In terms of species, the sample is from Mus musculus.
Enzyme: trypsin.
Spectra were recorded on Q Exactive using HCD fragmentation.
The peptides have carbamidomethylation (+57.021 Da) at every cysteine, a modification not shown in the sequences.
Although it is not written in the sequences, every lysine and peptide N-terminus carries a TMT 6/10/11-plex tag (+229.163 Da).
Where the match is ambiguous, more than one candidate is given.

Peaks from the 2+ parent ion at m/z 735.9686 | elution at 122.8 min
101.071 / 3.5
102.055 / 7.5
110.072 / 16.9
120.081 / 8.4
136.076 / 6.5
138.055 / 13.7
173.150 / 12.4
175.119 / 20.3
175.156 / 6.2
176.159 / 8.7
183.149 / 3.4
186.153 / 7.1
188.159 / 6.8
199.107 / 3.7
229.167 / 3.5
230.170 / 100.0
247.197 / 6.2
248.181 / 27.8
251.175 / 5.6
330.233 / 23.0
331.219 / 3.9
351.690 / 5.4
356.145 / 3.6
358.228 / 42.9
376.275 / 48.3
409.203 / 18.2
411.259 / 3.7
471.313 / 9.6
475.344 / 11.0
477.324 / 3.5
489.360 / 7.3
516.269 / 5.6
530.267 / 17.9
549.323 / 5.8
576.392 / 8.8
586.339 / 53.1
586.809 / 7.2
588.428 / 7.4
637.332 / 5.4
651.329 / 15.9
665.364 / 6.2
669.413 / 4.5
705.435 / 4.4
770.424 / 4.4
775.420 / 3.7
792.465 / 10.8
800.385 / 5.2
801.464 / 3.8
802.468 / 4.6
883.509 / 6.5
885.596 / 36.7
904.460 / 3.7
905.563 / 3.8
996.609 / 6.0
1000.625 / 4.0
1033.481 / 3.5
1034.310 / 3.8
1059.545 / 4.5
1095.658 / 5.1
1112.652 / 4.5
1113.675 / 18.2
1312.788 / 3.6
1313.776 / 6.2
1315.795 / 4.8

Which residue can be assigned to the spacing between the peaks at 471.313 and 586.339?
A difference of 115.026 is observed; it matches aspartate (D), residue mass 115.027.

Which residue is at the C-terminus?
Lysine, written K.

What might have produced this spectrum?
QLDPSLLVK, probability 99%

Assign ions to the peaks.
101.071	immonium Q
230.170	tag ion
330.233	a1
358.228	b1
376.275	y1
411.259	int. PSLL
471.313	b2
475.344	y2
586.339	b3
588.428	y3
770.424	b5
883.509	b6
885.596	y6
1000.625	y7
1095.658	b8

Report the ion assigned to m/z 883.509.
The signal at m/z 883.509 is annotated b6: the first 6 residues (QLDPSL), charge 1+.

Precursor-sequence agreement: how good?
Referenced to the computed m/z of 735.9684, the error is +0.2 ppm.

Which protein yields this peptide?
Trinucleotide repeat-containing gene 6A protein (Tnrc6a, Q3UHK8), residues 1395 to 1403.